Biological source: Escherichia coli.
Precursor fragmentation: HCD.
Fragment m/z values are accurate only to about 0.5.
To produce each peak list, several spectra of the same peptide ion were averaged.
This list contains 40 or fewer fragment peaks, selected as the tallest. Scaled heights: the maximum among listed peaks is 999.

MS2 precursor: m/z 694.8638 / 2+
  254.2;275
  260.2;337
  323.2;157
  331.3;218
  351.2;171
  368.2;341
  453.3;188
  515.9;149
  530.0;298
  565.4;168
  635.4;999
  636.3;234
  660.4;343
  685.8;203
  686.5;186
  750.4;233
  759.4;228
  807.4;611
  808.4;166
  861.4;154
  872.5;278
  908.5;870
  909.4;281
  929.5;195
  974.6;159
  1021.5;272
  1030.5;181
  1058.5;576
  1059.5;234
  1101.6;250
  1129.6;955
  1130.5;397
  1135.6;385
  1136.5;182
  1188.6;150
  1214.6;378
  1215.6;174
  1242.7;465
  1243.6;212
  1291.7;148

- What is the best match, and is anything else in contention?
    MQREDVLGEALK 0.99

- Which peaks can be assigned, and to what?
  - 260.2: y2+
- 331.3: y3+
- 660.4: b5+
- 759.4: b6+
- 872.5: b7+
- 929.5: b8+
- 1058.5: b9+
- 530.0: b9++
- 1242.7: b11+
- 1030.5: a9+
- 1101.6: a10+
- 565.4: y10++ or b10++
- 1129.6: y10+ or b10+
- 685.8: precursor-H2O++
- 1059.5: b9+ 13C
- 1243.6: b11+ 13C

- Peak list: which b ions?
  b5, b6, b7, b8, b9 and b11.

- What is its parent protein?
  HTH-type transcriptional regulator YjdC (yjdC, P0ACU7), residues 1 to 12.

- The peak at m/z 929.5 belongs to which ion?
  The peak at m/z 929.5 belongs to b8+, i.e. the first 8 residues (MQREDVLG), charge 1+.

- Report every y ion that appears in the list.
  y2 and y3.